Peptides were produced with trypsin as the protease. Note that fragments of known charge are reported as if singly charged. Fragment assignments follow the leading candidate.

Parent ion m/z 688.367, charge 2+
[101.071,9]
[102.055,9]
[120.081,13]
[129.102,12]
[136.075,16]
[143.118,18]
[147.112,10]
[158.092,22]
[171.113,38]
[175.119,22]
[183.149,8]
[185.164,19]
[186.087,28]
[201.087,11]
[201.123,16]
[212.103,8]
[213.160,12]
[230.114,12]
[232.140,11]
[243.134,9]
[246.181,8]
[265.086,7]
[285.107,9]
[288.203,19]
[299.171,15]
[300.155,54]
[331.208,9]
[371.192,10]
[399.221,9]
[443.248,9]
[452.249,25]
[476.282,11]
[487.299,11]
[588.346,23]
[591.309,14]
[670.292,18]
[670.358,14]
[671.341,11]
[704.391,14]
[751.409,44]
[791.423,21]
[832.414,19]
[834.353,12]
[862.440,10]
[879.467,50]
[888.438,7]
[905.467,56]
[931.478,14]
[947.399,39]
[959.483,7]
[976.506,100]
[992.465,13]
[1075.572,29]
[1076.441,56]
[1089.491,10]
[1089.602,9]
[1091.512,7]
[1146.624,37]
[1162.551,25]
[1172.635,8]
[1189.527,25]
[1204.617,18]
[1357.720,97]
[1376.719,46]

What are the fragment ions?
[(101.07, "a1"), (136.08, "immonium Y"), (158.09, "y1-NH3"), (175.12, "y1"), (212.10, "b2-H2O"), (230.11, "b2"), (232.14, "y2"), (331.21, "y3"), (487.30, "y5"), (588.35, "y6"), (751.41, "y7"), (862.44, "y8-NH3"), (879.47, "y8"), (1089.60, "y10"), (1146.62, "y11")]

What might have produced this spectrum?
1. QTGPIQYTGVVGR, probability 99%